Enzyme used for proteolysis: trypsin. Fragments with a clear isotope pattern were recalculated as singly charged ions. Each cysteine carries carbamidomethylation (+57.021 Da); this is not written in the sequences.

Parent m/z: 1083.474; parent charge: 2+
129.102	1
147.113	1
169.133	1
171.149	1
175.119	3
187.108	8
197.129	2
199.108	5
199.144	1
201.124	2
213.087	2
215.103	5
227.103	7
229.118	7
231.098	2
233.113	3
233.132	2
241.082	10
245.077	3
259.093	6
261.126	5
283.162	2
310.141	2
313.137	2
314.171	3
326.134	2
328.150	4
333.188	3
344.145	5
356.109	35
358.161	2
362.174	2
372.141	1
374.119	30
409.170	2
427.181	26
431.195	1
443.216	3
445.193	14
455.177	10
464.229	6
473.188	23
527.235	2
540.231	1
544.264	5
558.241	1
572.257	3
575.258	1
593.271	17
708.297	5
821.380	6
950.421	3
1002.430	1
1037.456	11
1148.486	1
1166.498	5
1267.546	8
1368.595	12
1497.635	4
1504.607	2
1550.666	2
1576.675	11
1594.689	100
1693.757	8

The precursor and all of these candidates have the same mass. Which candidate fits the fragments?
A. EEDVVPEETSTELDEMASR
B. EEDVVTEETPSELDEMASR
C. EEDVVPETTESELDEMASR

C
Matches (b and y ions) = 15 for A, 14 for B and 18 for C.

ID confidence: 0.99
Annotation: 169.13 [internal-VP-CO] | 171.15 [internal-VV-CO] | 175.12 [y1] | 187.11 [internal-DV-CO] | 197.13 [internal-VP] | 199.11 [internal-PE-CO] | 199.14 [internal-VV] | 201.12 [internal-LD-CO] | 215.10 [internal-DV] | 227.10 [internal-PE] | 229.12 [internal-LD] | 231.10 [a2] | 241.08 [b2-H2O] | 245.08 [internal-ED] | 259.09 [b2] | 310.14 [internal-PET-H2O] | 314.17 [internal-DVV] | 326.13 [internal-EDV-H2O] | 328.15 [internal-PET] | 333.19 [y3] | 344.15 [internal-EDV] | 356.11 [b3-H2O] | 358.16 [internal-ELD] | 374.12 [b3] | 443.22 [internal-EDVV] | 445.19 [a4] | 455.18 [b4-H2O] | 464.23 [y4] | 473.19 [b4] | 544.26 [a5] | 558.24 [internal-PETTE] | 572.26 [b5] | 575.26 [y5-H2O] | 593.27 [y5] | 708.30 [y6] | 821.38 [y7] | 950.42 [y8] | 1037.46 [y9] | 1148.49 [y10-H2O] | 1166.50 [y10] | 1267.55 [y11] | 1368.60 [y12] | 1497.64 [y13] | 1576.68 [y14-H2O] | 1594.69 [y14] | 1693.76 [y15]